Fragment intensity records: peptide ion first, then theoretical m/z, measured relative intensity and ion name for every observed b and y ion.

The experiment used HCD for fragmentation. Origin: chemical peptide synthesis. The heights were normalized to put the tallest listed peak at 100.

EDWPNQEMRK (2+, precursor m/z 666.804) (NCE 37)
- 1088.531:6 y8
- 902.451:100 y7
- 805.398:32 y6
- 691.356:14 y5
- 563.297:8 y4
- 544.769:4 y8^2
- 451.729:29 y7^2
- 434.254:12 y3
- 403.203:3 y6^2
- 303.214:3 y2
- 245.077:10 b2
- 147.113:4 y1

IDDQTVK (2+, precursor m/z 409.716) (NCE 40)
- 705.341:61 y6
- 590.314:35 y5
- 475.287:22 y4
- 347.229:45 y3
- 246.181:51 y2
- 229.118:7 b2
- 147.113:100 y1

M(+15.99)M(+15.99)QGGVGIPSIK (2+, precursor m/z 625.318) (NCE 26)
- 1103.522:1 b11
- 1102.593:2 y11
- 990.438:1 b10
- 955.557:19 y10
- 903.406:1 b9
- 827.499:26 y9
- 806.354:22 b8
- 770.477:8 y8
- 713.456:4 y7
- 693.269:5 b7
- 636.248:8 b6
- 614.387:23 y6
- 557.366:3 y5
- 551.800:2 y11^2
- 537.180:3 b5
- 480.158:4 b4
- 478.282:1 y10^2
- 444.282:100 y4
- 423.137:8 b3
- 347.229:4 y3
- 295.078:24 b2
- 260.197:4 y2
- 147.113:7 y1

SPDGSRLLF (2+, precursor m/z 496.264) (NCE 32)
- 904.489:3 y8
- 826.442:4 b8
- 807.436:100 y7
- 713.358:2 b7
- 692.409:23 y6
- 635.388:5 y5
- 452.748:83 y8^2
- 413.725:3 b8^2
- 357.182:2 b7^2
- 300.119:3 b3
- 279.170:3 y2
- 185.092:13 b2
- 166.086:24 y1

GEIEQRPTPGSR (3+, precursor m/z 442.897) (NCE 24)
- 911.458:1 b8
- 713.358:1 b6
- 635.331:1 y11^2
- 614.326:5 y6
- 570.810:100 y10^2
- 517.273:1 y5
- 514.268:70 y9^2
- 456.233:1 b8^2
- 449.746:31 y8^2
- 429.198:1 b4
- 416.225:8 y4
- 385.717:5 y7^2
- 357.182:1 b6^2
- 319.172:1 y3
- 307.666:1 y6^2
- 300.155:3 b3
- 208.616:3 y4^2
- 187.071:18 b2
- 175.119:1 y1

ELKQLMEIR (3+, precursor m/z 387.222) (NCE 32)
- 789.429:4 y6
- 661.370:8 y5
- 612.372:2 b5
- 548.286:45 y4
- 499.287:7 b4
- 459.265:2 y7^2
- 417.246:100 y3
- 288.203:73 y2
- 274.647:1 y4^2
- 243.134:3 b2
- 209.126:1 y3^2
- 175.119:41 y1
- 144.605:1 y2^2

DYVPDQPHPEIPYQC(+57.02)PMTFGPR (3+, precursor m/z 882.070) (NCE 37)
- 1692.787:34 y14
- 1353.608:58 y11
- 1134.022:11 y19^2
- 1093.492:27 y9
- 965.433:43 y8
- 805.403:80 y7
- 708.350:7 y6
- 577.309:11 y5
- 476.262:10 y4
- 329.193:9 y3
- 279.098:100 b2
- 272.172:9 y2
- 175.119:33 y1